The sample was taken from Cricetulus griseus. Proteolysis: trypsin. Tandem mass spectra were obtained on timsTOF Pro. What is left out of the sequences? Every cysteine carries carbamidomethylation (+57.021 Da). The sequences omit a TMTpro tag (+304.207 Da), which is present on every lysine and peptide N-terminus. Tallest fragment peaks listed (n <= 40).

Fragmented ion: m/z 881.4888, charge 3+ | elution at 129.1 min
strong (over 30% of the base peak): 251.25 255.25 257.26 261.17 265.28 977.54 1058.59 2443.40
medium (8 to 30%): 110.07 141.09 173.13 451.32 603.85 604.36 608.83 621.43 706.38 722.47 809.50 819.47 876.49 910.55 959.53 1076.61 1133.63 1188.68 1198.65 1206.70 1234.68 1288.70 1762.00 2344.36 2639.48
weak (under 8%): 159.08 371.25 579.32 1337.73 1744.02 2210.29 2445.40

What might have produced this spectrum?
WTNLGTVGTAMPAQTSTGLK
Certainty: 99%
Other possibilities: -

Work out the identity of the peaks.
451.32 [y(1)], 603.85 [y(9)(2+)], 621.43 [y(3)], 706.38 [b(3)], 722.47 [y(4)], 809.50 [y(5)], 819.47 [b(4)], 876.49 [b(5)], 910.55 [y(6)], 959.53 [b(6)-H2O], 977.54 [b(6)], 1058.59 [b(7)-H2O], 1076.61 [b(7)], 1133.63 [b(8)], 1206.70 [y(9)], 1234.68 [b(9)], 1337.73 [y(10)]

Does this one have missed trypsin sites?
Missed sites: 0.

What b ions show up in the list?
b3, b4, b5, b6, b7, b8 and b9.